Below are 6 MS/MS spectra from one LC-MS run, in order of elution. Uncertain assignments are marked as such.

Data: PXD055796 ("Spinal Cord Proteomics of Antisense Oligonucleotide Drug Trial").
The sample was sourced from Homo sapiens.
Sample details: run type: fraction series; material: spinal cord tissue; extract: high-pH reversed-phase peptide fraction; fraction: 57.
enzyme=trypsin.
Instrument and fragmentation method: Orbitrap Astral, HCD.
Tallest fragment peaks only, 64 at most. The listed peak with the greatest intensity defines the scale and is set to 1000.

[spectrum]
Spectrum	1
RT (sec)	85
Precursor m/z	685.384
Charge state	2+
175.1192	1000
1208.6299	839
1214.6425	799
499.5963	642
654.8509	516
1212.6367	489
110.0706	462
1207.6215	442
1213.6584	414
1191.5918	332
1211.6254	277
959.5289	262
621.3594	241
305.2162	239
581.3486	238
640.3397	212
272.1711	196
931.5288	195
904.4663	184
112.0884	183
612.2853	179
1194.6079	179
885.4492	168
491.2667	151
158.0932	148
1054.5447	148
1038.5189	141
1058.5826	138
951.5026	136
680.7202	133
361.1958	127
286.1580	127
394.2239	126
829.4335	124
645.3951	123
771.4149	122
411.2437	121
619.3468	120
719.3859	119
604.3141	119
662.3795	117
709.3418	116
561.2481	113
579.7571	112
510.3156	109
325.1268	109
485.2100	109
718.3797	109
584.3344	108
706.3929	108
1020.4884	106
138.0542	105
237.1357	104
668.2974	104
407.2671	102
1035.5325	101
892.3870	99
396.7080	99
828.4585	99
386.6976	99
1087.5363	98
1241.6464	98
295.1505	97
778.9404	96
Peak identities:
- H immonium, 110.0706
- y1-NH3, 158.0932
- y1, 175.1192
- y2-NH3, 295.1505
- cleaved tag, 305.2162
- y3-NH3, 394.2239
- y3, 411.2437
- y4, 510.3156
- y5, 581.3486
- b4, 718.3797
- b5-H2O, 771.4149
- a7, 931.5288
- y9, 951.5026
- b7, 959.5289
- b8, 1058.5826
ID: (+304.21)-NGQNAAVVHR (confidence 0.99)
Protein: Torsin-1A-interacting protein 1 (TOR1AIP1, Q5JTV8)
Organism: Homo sapiens
Observed mass: 1368.753 Da
Order not shown by the fragments: G2-N4

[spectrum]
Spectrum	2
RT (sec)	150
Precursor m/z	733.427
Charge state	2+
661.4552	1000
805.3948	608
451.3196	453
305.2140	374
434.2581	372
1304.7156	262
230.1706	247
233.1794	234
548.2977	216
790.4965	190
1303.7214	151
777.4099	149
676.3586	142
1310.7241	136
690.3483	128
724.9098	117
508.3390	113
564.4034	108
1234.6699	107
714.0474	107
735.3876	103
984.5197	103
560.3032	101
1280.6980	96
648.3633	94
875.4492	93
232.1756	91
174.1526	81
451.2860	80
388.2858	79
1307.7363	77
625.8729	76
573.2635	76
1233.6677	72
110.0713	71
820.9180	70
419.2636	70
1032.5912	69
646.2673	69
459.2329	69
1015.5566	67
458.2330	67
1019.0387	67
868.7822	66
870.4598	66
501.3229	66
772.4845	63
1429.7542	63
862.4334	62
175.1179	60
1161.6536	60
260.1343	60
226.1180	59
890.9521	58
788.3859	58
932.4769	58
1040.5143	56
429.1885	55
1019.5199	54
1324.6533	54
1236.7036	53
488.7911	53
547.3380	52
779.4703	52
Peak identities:
- cleaved tag, 305.2140
- b1, 434.2581
- y1, 451.3196
- b2, 548.2977
- y2, 564.4034
- a3, 648.3633
- y3, 661.4552
- b3, 676.3586
- precursor-NH3 2+, 724.9098
- y4-H2O, 772.4845
- a4, 777.4099
- y4, 790.4965
- b4, 805.3948
- y6, 1032.5912
ID: (+304.21)-ENQEPLK(+304.21) (confidence 0.99)
Protein: Nestin (NES, P48681)
Organism: Homo sapiens
Observed mass: 1464.839 Da
Order not shown by the fragments: none

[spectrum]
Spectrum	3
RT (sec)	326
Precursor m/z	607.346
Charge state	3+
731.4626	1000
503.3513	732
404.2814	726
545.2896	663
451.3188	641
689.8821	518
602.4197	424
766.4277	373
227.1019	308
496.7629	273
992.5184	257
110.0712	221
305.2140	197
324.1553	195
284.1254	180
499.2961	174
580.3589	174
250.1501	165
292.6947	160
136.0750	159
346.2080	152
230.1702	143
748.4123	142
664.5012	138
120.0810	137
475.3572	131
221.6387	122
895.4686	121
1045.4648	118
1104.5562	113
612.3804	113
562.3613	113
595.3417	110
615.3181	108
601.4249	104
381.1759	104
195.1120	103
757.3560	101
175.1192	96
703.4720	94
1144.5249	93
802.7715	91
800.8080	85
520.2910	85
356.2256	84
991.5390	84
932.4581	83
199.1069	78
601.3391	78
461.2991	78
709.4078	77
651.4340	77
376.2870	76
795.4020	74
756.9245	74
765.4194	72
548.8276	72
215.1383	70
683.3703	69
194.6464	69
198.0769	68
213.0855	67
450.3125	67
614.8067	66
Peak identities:
- int(PP), 195.1120
- int(EP-CO), 199.1069
- int(EP), 227.1019
- int(PEG), 284.1254
- cleaved tag, 305.2140
- int(EPP), 324.1553
- a1, 376.2870
- int(PPEG), 381.1759
- b1, 404.2814
- y1, 451.3188
- a2, 475.3572
- y6 2+, 496.7629
- b2, 503.3513
- y7 2+, 545.2896
- y2, 580.3589
- precursor-H2O 3+, 601.3391
- b3, 602.4197
- y3, 709.4078
- b4, 731.4626
- y4-H2O, 748.4123
- y4, 766.4277
- y5, 895.4686
- y6, 992.5184
ID: (+304.21)-VVVEPPEGEEK(+304.21) (confidence 0.99)
Protein: Chromodomain-helicase-DNA-binding protein 4 (CHD4, Q14839)
Organism: Homo sapiens
Observed mass: 1819.016 Da
Order not shown by the fragments: none

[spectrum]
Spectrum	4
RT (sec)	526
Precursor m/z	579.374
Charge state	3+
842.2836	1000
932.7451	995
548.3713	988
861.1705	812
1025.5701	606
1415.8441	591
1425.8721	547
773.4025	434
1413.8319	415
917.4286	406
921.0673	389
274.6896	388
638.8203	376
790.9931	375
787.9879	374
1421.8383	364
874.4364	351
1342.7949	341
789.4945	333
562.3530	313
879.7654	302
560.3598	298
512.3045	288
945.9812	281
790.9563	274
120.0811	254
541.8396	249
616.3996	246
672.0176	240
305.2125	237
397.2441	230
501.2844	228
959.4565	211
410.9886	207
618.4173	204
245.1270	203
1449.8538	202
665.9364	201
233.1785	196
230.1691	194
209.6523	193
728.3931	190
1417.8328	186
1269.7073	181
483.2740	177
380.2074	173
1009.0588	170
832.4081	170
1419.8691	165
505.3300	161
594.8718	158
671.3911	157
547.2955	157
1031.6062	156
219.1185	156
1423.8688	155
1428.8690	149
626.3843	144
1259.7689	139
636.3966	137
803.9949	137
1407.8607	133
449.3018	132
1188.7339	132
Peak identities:
- F immonium, 120.0811
- y2 2+, 274.6896
- cleaved tag, 305.2125
- b2, 505.3300
- y2, 548.3713
- b8 2+, 594.8718
- y8 2+, 616.3996
- b3, 618.4173
- b8, 1188.7339
ID: (+304.21)-SLLGRPFLPK(+304.21) (confidence 0.80); alternatively another sequence or form (confidence 0.20)
Observed mass: 1735.100 Da

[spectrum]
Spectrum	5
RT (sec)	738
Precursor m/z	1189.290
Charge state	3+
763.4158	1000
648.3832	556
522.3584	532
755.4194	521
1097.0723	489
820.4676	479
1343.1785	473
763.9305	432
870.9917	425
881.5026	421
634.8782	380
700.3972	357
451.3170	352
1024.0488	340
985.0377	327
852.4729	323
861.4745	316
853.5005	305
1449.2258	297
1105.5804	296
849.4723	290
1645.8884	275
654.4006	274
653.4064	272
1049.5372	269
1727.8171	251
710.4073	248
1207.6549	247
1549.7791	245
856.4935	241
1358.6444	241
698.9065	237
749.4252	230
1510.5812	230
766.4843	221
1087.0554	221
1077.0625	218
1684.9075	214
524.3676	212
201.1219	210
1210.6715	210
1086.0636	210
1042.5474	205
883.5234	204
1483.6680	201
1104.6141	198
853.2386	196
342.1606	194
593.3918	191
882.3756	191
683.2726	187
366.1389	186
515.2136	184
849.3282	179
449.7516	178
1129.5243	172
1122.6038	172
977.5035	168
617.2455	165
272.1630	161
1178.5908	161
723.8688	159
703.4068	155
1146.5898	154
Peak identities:
- y1, 451.3170
- y2, 522.3584
- b6 2+, 648.3832
- y3, 653.4064
- b7 2+, 698.9065
- b8 2+, 763.4158
- y4, 766.4843
- b10-H2O 2+, 861.4745
- y5, 881.5026
- b14-NH3 2+, 1077.0625
- b15-NH3 2+, 1105.5804
- b16 2+, 1178.5908
- y8, 1210.6715
- b19 2+, 1343.1785
- b23-NH3 2+, 1549.7791
- y13, 1727.8171
ID: (+304.21)-K(+304.21)QEDSVTELTVEDSGESLEDLMAK(+304.21) (confidence 0.90)
Protein: Ubiquitin-like modifier-activating enzyme 5 (UBA5, Q9GZZ9)
Organism: Homo sapiens
Observed mass: 3564.848 Da
Order not shown by the fragments: K1-V6, L9-V11, E12-E16, S17-E19

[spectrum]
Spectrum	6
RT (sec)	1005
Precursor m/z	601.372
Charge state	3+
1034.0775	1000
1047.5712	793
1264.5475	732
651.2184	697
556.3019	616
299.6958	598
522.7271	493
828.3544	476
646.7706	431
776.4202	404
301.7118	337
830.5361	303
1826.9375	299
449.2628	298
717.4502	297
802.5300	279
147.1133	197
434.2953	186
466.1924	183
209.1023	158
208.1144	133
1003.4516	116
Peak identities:
- y2 2+, 299.6958
- y1-NH3, 434.2953
- b4, 717.4502
- a5, 802.5300
- b5, 830.5361
ID: (+304.21)-AILDLVQFFK(+304.21) (confidence 0.90)
Protein: Glutamate receptor ionotropic, kainate 2 (GRIK2, Q13002)
Organism: Homo sapiens
Observed mass: 1801.094 Da
Order not shown by the fragments: A1-D4, V6-F8, F9-K10